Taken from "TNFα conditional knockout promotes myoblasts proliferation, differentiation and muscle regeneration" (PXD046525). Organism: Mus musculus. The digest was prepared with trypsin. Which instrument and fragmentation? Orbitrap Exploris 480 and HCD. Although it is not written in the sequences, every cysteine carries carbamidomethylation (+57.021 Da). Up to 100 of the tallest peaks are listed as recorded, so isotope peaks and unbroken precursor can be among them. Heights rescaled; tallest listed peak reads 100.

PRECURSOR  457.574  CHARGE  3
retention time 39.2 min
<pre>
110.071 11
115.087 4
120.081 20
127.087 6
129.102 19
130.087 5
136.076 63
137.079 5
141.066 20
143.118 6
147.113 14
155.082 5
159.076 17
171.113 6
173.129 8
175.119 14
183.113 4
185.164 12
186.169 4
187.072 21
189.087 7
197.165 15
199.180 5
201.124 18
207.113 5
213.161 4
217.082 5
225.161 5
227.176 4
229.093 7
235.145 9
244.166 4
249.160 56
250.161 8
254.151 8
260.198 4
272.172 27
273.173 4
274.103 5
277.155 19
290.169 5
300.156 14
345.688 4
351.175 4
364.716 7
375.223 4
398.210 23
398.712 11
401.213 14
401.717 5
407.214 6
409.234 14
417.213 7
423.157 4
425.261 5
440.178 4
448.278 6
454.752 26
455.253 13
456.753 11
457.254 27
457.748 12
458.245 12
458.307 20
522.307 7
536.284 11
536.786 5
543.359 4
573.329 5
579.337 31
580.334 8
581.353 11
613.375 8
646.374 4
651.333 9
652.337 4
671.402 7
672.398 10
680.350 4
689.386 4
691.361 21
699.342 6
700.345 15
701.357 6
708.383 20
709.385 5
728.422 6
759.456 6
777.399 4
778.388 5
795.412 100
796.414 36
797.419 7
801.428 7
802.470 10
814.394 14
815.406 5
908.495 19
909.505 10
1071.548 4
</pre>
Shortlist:
1. ADLYISEGLHPR - 99%
Modified residues: none
Molecular formula: C61H95N17O19
Calculated mass: 1369.6990 Da
Intensity explained: 57%
Termini: one end was not made by the enzyme
Residues the ladder does not order: A1-D2, G8-L9
Peak annotations: 175.12 y1 | 272.17 y2 | 409.23 y3 | 579.34 y5 | 290.17 y5++ | 708.38 y6 | 795.41 y7 | 398.21 y7++ | 908.50 y8 | 454.75 y8++ | 536.28 y9++ | 187.07 b2 | 300.16 b3 | 345.69 y6-H2O++ | 777.40 y7-H2O | 778.39 y7-NH3 | 159.08 a2 | 143.12 internal GL-CO | 171.11 internal GL | 173.13 internal IS-CO | 183.11 internal IS-H2O | 189.09 internal SE-CO | 201.12 internal IS | 217.08 internal SE | 249.16 internal LY-CO | 274.10 internal SEG | 277.16 internal LY | 110.07 immonium H | 136.08 immonium Y | 137.08 immonium Y isotope | 250.16 internal LY-CO isotope | 273.17 y2 isotope | 398.71 y7++ isotope | 455.25 y8++ isotope | 536.79 y9++ isotope | 709.39 y6 isotope | 796.41 y7 isotope | 797.42 y7 2nd isotope | 909.51 y8 isotope